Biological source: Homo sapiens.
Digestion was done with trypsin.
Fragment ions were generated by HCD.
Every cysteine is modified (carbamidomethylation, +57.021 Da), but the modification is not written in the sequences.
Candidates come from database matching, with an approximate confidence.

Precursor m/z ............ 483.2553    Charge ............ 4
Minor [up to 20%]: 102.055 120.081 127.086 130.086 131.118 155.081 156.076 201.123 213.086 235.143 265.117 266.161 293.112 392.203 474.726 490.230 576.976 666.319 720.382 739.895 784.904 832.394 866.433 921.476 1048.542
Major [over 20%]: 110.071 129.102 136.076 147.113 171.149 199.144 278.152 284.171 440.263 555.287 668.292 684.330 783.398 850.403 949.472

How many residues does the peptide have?
Residues: 18.

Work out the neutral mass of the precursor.
The expression (m/z − 1.00728) × 4 evaluates to 1928.992 Da.

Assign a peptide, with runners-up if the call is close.
1. VVYEVRSGGTVVEN[Deamidated]GVHK: 0.99

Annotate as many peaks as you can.
102.055 = imm. E | 110.071 = imm. H | 129.102 = y1-H2O | 130.086 = y1-NH3 | 136.076 = imm. Y | 147.113 = y1 | 171.149 = a2 | 199.144 = b2 | 201.123 = internal TV | 265.117 = internal YE-CO | 266.161 = y2-H2O | 284.171 = y2 | 293.112 = internal YE | 392.203 = y7++ | 440.263 = y4 | 555.287 = y5 | 666.319 = y6-H2O | 684.330 = y6 | 720.382 = y14++ | 783.398 = y7 | 784.904 = y15++ | 866.433 = y16++ | 1048.542 = b10

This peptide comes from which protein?
Isoform 6 of PALM2-AKAP2 fusion protein (PALM2AKAP2, Q9Y2D5-8), residues 210 to 227; the same sequence is also encoded elsewhere (other genes: 1).

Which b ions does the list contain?
b2 and b10.

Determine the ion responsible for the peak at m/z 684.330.
Ion y6 is the peak at m/z 684.330: the last 6 residues (ENGVHK), charge 1+.